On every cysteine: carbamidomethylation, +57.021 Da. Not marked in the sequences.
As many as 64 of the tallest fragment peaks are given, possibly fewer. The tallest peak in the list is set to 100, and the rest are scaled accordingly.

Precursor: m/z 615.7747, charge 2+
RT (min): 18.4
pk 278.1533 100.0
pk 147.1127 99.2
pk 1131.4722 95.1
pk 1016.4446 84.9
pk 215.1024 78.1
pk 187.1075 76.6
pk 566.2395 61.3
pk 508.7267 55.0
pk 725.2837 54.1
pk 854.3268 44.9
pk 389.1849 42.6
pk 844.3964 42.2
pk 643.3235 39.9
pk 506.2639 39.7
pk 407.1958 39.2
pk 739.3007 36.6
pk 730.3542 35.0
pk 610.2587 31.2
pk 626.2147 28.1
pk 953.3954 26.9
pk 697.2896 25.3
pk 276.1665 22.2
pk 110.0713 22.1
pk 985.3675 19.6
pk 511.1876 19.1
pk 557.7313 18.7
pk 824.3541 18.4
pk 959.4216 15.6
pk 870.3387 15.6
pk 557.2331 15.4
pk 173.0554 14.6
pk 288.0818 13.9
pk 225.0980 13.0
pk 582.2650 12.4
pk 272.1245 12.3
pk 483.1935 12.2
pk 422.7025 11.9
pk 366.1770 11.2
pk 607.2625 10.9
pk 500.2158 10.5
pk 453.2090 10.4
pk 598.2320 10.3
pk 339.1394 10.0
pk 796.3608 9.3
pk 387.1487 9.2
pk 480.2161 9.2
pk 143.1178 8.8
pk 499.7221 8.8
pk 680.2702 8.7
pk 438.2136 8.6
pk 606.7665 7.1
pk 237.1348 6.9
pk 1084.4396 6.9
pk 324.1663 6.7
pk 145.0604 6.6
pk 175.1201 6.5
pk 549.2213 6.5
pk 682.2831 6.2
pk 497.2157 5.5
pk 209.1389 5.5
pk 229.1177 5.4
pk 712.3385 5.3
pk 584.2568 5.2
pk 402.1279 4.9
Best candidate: VDGDNSHVEMK
How sure: 0.99
Mods: none; Calculated monoisotopic mass: 1229.5347 Da; Intensity explained: 81%; Protein match: Transferrin receptor protein 1 (TFRC, P02786); Protein positions: 29-39; Neutral mass: 1229.535 Da
Assigned peaks:
110.0713  immonium H
145.0604  internal-DG-CO
147.1127  y1
173.0554  internal-DG
187.1075  a2
209.1389  internal-HV-CO
215.1024  b2
225.0980  internal-SH
229.1177  internal-VE
237.1348  internal-HV
272.1245  b3
278.1533  y2
288.0818  internal-DGD
324.1663  internal-SHV
339.1394  internal-NSH
366.1770  internal-HVE
387.1487  b4
389.1849  y3-H2O
402.1279  internal-DGDN
407.1958  y3
422.7025  y7^2+
453.2090  internal-SHVE
480.2161  y8^2+
497.2157  internal-HVEM
499.7221  y9-H2O^2+
500.2158  y9-NH3^2+
506.2639  y4
508.7267  y9^2+
557.2331  y10-H2O^2+
557.7313  y10-NH3^2+
566.2395  y10^2+
606.7665  p-H2O^2+
607.2625  p-NH3^2+
643.3235  y5
697.2896  a7
712.3385  y6-H2O
725.2837  b7
730.3542  y6
796.3608  a8
824.3541  b8
844.3964  y7
953.3954  b9
959.4216  y8
1016.4446  y9
1084.4396  b10
1131.4722  y10

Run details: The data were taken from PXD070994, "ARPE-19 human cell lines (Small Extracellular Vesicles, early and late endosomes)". The sample derives from Homo sapiens. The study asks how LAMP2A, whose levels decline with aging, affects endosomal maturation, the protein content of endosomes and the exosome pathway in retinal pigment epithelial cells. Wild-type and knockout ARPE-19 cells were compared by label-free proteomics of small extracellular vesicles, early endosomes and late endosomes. Experimental condition: strain: ARPE-19; material: late endosomes; genotype: wild type. Digestion of the proteins employed trypsin. Run on Q Exactive HF.